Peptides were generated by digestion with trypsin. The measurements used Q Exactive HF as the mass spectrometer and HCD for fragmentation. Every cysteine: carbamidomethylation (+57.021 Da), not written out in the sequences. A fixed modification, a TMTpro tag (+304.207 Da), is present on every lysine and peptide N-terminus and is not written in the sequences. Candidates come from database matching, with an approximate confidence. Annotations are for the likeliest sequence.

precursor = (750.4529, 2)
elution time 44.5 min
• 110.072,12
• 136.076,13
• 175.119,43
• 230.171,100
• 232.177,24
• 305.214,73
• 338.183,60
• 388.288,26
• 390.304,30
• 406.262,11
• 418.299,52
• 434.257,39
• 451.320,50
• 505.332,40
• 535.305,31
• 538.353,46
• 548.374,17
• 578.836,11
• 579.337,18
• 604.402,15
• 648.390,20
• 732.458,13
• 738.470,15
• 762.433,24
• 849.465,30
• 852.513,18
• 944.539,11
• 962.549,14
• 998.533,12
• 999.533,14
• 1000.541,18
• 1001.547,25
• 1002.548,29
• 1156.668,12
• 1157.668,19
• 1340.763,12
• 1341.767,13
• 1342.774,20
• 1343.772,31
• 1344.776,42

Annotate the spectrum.
y1 (451.32), y2 (538.35), y4 (738.47), y5 (852.51), b1 (434.26), b2 (535.31), b3 (648.39), b4 (762.43), b5 (849.47), b6 (962.55), b6-H2O (944.54), a1 (406.26), intact tag (305.21)

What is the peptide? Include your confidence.
ETINSISK
Estimated confidence: very high, 99%